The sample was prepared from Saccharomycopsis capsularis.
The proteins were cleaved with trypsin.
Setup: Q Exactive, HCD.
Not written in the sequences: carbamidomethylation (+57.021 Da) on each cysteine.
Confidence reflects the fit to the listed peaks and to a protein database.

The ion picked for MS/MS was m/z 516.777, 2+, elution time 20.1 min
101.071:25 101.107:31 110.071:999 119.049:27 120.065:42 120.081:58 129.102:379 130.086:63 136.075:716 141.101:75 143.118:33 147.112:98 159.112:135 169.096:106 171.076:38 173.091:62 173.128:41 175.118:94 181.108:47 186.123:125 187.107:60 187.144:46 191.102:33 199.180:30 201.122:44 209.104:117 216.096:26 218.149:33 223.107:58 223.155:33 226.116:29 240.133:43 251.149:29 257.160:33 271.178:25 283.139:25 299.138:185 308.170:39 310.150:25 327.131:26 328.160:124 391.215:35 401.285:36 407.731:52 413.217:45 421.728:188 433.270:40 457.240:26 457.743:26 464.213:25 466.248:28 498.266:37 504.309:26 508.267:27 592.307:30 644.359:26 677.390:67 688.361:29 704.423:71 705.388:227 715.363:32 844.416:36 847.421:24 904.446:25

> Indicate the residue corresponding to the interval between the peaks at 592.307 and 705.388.
The observed gap, 113.081, agrees with the residue mass of leucine or isoleucine (L/I), 113.084.

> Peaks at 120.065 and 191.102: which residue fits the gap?
Subtraction gives 71.037, which matches the residue mass of alanine (A) (71.037).

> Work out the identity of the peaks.
101.11 a1+, 110.07 imm. H, 120.07 y1+, 136.08 imm. Y, 169.10 b2-NH3+, 173.09 y2-H2O+, 181.11 internal-HA-CO, 186.12 b2+, 191.10 y2+, 209.10 internal-HA, 223.16 internal-IH-CO, 251.15 internal-IH, 308.17 internal-GIH, 310.15 y3-H2O+, 328.16 y3+, 413.22 b8-NH3++, 421.73 b8++, 457.24 b9++, 457.74 b9++ isotope, 498.27 y5+, 508.27 parent-NH3++, 592.31 b6+, 688.36 b7-NH3+, 705.39 b7+, 847.42 y8+, 904.45 y9+

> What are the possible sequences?
KGSYVGIHAT
How sure: very high

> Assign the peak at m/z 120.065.
m/z 120.065 is labelled y1+, which refers to the last residue (T), charge 1+.